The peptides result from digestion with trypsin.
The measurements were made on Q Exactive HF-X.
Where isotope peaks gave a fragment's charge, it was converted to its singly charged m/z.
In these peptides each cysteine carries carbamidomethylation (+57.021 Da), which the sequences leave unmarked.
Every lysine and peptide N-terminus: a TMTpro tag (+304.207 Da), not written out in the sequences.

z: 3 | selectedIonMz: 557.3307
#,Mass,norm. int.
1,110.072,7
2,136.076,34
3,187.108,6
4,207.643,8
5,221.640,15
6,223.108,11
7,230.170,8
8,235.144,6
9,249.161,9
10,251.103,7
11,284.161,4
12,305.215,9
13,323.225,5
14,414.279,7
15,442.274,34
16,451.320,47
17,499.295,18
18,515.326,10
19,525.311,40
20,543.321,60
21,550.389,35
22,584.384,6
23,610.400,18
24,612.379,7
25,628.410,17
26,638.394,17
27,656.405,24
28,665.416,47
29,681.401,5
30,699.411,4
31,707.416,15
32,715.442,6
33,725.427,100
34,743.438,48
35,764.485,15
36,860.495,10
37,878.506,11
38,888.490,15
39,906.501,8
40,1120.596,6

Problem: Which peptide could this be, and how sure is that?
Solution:
- HTLSYVDVK, firm

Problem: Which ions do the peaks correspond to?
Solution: 451.32: y1, 550.39: y2, 665.42: y3, 764.49: y4, 442.27: b1, 221.64: b1^2, 543.32: b2, 656.41: b3, 743.44: b4, 906.50: b5, 1120.60: b7, 525.31: b2-H2O, 638.39: b3-H2O, 725.43: b4-H2O, 888.49: b5-H2O, 414.28: a1, 515.33: a2, 628.41: a3, 715.44: a4, 878.51: a5, 223.11: int SY-CO, 251.10: int SY, 110.07: imm. H, 136.08: imm. Y, 305.22: cleaved tag

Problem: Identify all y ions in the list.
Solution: y1, y2, y3 and y4.

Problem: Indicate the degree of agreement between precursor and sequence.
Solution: theoretical_mz=557.3305; error=+0.4 ppm.

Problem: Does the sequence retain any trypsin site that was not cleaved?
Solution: No.